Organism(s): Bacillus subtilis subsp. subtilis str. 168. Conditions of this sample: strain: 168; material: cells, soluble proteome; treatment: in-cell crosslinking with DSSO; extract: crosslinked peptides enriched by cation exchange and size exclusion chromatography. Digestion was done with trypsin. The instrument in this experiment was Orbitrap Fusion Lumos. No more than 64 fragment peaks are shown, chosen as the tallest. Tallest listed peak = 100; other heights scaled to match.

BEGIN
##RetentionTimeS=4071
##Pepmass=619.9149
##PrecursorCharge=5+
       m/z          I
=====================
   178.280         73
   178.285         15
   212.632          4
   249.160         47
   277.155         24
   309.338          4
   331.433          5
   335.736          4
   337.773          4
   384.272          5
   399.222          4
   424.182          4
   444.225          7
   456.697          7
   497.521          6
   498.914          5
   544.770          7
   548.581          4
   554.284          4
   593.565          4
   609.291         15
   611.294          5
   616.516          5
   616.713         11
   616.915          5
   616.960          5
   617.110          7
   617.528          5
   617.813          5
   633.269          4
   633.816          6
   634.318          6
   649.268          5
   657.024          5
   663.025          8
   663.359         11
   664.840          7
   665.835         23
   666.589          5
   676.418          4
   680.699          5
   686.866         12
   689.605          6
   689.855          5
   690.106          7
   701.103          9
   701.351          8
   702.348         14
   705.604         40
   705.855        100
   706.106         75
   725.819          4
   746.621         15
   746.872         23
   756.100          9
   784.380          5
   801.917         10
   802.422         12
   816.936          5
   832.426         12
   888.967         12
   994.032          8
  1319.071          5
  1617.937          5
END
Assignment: LYYETHGSGTPILFIHGVLM[+15.9949]SGQFFHK, toss-up; else KIFNYLIHSLDSNGYLEEDIEEAARR, long shot
The fragments do not clearly separate these candidates.
Ion assignments for the leading candidate: 249.160 -> a2; 277.155 -> b2; 616.516 -> p-NH3^5; 616.713 -> p-NH3^5 isotope; 616.915 -> p-NH3^5 2nd isotope; 617.110 -> p-NH3^5 3rd isotope; 633.816 -> y11++; 634.318 -> y11++ isotope; 663.025 -> y17+++; 663.359 -> y17+++ isotope; 702.348 -> y12++; 832.426 -> y14++; 888.967 -> y15++; 994.032 -> y17++